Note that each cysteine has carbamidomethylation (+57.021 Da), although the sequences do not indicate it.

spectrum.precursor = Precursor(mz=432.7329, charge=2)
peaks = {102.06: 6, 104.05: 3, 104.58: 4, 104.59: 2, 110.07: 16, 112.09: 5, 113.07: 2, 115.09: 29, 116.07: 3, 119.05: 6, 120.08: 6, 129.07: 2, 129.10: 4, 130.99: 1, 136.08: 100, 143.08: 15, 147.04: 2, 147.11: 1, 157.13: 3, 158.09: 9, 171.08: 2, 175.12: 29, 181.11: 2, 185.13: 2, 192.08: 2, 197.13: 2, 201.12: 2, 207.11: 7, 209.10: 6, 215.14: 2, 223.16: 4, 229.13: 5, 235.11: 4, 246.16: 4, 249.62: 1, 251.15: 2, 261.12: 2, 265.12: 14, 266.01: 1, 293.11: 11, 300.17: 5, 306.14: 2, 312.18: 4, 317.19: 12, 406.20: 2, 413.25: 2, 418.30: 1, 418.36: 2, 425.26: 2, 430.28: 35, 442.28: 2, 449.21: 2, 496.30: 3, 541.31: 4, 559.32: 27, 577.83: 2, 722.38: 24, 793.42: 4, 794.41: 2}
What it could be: {"AAYELAAR": "99%"}
Elemental formula: C38H61N11O12 | Bond coverage: 7 of 7 | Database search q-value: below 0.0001 | Protein match: D-alanine--D-alanine ligase (ddl, Q7WFS4) | Measured neutral mass: 863.451 Da | Stretches of unproven order: none
Explained peaks: E immonium at 102.06, R-NH3 immonium at 112.09, a2 at 115.09, Y immonium at 136.08, b2 at 143.08, internal LA-CO at 157.13, y1-NH3 at 158.09, y1 at 175.12, internal LA at 185.13, internal AY-CO at 207.11, y2-NH3 at 229.13, internal AY at 235.11, y2 at 246.16, internal YE-CO at 265.12, internal YE at 293.11, y3-NH3 at 300.17, b3 at 306.14, y3 at 317.19, internal YEL at 406.20, y4-NH3 at 413.25, y4 at 430.28, y5-H2O at 541.31, y5 at 559.32, y6 at 722.38, y7 at 793.42

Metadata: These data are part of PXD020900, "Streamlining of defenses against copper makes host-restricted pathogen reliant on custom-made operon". The biological material was derived from Bordetella bronchiseptica. Sample details: material: cells; medium: Stainer-Scholte medium. The proteins were cleaved with trypsin. Tandem mass spectra were obtained on Q Exactive.